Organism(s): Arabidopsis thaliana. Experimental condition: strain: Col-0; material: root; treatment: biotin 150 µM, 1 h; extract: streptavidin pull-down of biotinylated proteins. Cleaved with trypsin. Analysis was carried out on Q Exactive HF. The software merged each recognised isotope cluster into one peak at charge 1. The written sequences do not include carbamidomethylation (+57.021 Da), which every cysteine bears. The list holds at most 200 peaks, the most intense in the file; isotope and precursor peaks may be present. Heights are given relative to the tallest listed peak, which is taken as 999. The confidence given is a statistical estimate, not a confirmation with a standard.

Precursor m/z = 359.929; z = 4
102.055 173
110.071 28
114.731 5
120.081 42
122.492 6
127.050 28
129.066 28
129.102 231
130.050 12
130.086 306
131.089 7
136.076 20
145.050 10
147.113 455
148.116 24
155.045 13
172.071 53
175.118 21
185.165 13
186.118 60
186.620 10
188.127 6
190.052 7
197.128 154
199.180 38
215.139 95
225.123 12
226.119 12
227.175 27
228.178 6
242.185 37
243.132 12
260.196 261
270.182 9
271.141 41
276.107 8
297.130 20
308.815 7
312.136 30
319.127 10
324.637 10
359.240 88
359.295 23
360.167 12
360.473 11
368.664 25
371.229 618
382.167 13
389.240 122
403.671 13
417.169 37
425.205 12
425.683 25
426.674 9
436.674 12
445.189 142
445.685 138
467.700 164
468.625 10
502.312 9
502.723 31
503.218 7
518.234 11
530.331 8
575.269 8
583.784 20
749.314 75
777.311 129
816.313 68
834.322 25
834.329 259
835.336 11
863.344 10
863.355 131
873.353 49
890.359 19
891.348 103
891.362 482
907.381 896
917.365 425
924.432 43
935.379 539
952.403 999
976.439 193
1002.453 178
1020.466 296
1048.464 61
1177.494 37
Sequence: GNVLEPEGTIEIK with a calcium ion in place of two protons (+37.947 Da); the site is not settled
Chance of being right: 90%
Observed mass: 1435.687 Da
Labelled peaks:
y1 +K	147.11
y2 +I	260.20
y3 +E	389.24
y10^2	583.78
b2 +GN	172.07
b3 +V	271.14
b7	777.31
b8 +G	834.33
b9 +T	935.38
b10 +I	1048.46
b11 +E	1177.49
y1-18	129.10
y1-17	130.09
y2-18	242.19
y3-18	371.23
y3-18^2	186.12
y9-18^2	518.23
y10-17^2	575.27
b2-17	155.05
b8-18	816.31
b9-18	917.37
a7	749.31
a9	907.38
a10	1020.47
internal TI-18	197.13
internal TI	215.14
internal IE-18	225.12
internal IE	243.13
imm. E	102.06
y1-17 13C	131.09
y1 13C	148.12
y3-18^2 13C	186.62
b8 13C	835.34